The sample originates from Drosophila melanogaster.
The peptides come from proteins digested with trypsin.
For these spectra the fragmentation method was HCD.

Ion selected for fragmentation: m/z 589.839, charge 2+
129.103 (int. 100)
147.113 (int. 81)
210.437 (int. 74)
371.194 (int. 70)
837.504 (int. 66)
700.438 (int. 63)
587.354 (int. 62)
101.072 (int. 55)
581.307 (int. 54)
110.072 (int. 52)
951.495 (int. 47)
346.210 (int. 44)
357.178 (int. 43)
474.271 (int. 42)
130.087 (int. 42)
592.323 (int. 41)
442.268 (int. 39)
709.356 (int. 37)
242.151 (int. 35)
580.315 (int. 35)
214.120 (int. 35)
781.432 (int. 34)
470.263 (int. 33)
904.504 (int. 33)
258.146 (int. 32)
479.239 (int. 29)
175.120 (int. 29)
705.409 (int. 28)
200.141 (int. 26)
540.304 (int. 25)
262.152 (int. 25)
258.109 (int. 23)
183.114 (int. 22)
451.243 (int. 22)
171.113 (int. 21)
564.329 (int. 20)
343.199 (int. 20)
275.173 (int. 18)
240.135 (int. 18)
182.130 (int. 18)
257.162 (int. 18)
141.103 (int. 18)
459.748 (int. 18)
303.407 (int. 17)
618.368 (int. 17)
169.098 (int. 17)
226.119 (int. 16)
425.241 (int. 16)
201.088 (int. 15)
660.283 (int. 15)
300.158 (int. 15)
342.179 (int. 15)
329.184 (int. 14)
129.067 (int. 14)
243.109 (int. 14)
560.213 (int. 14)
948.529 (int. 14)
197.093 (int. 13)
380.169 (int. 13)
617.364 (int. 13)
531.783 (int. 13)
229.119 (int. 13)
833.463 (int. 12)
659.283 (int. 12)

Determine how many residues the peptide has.
10 residues in total.

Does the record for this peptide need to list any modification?
None.

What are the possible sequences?
VNQHLLQAQK
Estimated confidence: high
Close rivals: none

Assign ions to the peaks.
ion	m/z
y1	147.113
y2	275.173
y3	346.210
y4	474.271
y5	587.354
y6	700.438
y7	837.504
y9++	540.304
b2	214.120
b3	342.179
b4	479.239
b5	592.323
b6	705.409
b7	833.463
b8	904.504
y1-H2O	129.103
y1-NH3	130.087
y2-H2O	257.162
y2-NH3	258.146
y3-NH3	329.184
y8-NH3	948.529
b2-NH3	197.093
a4	451.243
a5	564.329
int NQH	380.169
imm. Q	101.072
imm. H	110.072

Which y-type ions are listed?
y1, y2, y3, y4, y5, y6, y7 and y9.